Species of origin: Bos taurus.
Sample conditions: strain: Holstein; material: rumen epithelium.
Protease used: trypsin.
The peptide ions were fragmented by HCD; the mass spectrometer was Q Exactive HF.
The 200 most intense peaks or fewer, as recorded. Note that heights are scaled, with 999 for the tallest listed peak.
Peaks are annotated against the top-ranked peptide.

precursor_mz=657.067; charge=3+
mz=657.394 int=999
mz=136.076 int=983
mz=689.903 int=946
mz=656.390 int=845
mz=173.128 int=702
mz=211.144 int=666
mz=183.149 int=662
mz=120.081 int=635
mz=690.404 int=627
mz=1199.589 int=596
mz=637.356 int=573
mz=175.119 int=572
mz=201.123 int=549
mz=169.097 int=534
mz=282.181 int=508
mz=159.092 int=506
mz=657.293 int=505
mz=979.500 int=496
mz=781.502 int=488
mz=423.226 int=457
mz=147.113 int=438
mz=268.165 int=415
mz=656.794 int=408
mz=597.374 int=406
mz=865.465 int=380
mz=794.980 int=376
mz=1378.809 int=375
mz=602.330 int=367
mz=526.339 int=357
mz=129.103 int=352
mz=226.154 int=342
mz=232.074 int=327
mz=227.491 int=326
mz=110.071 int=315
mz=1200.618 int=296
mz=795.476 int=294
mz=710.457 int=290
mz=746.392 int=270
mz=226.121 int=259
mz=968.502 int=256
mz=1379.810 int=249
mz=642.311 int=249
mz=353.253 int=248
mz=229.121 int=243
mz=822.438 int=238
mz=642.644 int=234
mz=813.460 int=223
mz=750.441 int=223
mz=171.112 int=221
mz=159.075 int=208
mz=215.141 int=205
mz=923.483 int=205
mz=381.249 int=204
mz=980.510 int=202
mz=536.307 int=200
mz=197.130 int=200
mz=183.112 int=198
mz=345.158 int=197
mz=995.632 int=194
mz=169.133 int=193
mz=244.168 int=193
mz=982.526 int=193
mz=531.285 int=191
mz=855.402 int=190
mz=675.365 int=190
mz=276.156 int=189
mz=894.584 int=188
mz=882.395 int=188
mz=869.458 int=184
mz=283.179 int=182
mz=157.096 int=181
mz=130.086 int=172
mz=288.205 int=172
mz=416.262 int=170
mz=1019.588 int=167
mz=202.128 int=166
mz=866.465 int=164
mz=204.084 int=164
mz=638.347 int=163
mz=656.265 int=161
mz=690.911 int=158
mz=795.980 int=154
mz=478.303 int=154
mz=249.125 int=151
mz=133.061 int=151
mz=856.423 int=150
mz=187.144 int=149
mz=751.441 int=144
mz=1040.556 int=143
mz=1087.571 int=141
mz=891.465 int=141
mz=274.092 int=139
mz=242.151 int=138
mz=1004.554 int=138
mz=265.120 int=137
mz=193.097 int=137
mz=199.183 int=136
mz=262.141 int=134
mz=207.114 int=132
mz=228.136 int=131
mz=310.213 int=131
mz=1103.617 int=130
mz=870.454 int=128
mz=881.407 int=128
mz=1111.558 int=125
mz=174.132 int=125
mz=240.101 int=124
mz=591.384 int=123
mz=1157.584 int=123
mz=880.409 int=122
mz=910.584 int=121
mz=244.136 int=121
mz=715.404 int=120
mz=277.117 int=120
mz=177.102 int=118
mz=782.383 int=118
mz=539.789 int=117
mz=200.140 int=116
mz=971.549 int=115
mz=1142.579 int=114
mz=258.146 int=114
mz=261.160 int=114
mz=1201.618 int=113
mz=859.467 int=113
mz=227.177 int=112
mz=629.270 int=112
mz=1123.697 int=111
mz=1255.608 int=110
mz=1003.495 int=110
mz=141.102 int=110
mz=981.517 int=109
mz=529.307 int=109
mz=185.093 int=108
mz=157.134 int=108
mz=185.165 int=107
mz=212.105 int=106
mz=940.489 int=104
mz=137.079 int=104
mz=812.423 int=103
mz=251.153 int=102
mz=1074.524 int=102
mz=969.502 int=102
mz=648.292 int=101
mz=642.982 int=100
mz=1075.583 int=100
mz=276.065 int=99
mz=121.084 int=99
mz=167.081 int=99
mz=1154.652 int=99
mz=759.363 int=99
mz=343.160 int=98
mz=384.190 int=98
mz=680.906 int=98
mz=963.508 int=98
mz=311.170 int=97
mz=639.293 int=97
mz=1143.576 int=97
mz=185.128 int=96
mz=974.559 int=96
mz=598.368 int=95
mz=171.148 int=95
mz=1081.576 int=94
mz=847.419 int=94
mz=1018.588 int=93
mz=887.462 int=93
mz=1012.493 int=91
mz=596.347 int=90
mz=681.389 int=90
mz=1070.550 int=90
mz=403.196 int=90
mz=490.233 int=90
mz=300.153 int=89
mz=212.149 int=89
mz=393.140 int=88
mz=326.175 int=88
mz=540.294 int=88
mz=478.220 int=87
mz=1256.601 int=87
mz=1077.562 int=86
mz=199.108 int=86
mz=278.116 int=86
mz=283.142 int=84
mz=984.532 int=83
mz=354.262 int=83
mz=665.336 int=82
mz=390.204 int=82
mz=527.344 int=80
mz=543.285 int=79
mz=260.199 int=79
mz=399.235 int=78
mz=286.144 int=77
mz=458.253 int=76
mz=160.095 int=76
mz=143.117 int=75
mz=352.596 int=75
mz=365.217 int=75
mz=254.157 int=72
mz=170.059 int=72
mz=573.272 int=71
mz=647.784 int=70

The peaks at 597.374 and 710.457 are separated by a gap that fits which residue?
gap=113.083; residue=leucine or isoleucine (L/I); residue mass=113.084

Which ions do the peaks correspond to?
y1-H2O	129.10
y1-NH3	130.09
y1	147.11
a2	183.15
b2	211.14
b2+i	212.15
internal-AGP	226.12
y2-H2O	226.15
internal-LAG	242.15
y2	244.17
internal-PAV	268.17
b3	282.18
internal-GPK	283.18
internal-VPL	310.21
a4	353.25
internal-PAVP	365.22
b4	381.25
internal-PSAQ	384.19
b5	478.30
y5	526.34
y5+i	527.34
b6	591.38
y6	597.37
y14-H2O^2	680.91
y14-NH3^2	681.39
y14^2	689.90
y14^2+i	690.40
y14^2+2i	690.91
y7	710.46
y8	781.50
y16^2	794.98
y16^2+i	795.48
y16^2+2i	795.98
y9	894.58
b10	974.56
y10	995.63
y11	1123.70
y14	1378.81
y14+i	1379.81

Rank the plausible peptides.
LPAVPLPSAQTLALAGPKPK (99%)

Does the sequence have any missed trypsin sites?
None present.

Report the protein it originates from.
Serine/threonine-protein kinase MRCK beta (CDC42BPB, E1BP72), residues 1006 to 1025.

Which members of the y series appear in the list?
y1, y2, y5, y6, y7, y8, y9, y10, y11, y14 and y16.

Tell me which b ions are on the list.
b2, b3, b4, b5, b6 and b10.